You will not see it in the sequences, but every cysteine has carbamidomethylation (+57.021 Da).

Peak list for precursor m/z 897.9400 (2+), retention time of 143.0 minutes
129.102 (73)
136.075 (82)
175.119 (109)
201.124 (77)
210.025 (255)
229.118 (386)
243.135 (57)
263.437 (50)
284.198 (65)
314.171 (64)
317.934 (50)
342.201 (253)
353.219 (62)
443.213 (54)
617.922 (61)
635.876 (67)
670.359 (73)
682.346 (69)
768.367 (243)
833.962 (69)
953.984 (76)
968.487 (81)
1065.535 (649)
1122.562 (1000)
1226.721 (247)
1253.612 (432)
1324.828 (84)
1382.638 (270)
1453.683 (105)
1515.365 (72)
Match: VELAEMGPSISFEVMR
Estimated probability: 99%
Modifications: none
Formula: C78H127N19O25S2
Matched intensity: 72%
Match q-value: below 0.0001
Protein's organism: Caenorhabditis elegans
Precursor neutral mass: 1793.865 Da
Peak identities: {"y1+": 175.12, "a2+": 201.12, "b2+": 229.12, "int. EL": 243.14, "int. ELA": 314.17, "b3+": 342.20, "int. ELAE": 443.21, "y6+": 768.37, "y8+": 968.49, "y9+": 1065.54, "y10+": 1122.56, "y11+": 1253.61, "y12+": 1382.64, "y13+": 1453.68}

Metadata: The biological material was derived from Caenorhabditis elegans. Sample details: material: whole worms; extract: tryptic digest of worm lysate. The digesting enzyme was trypsin. MS instrument: Q Exactive.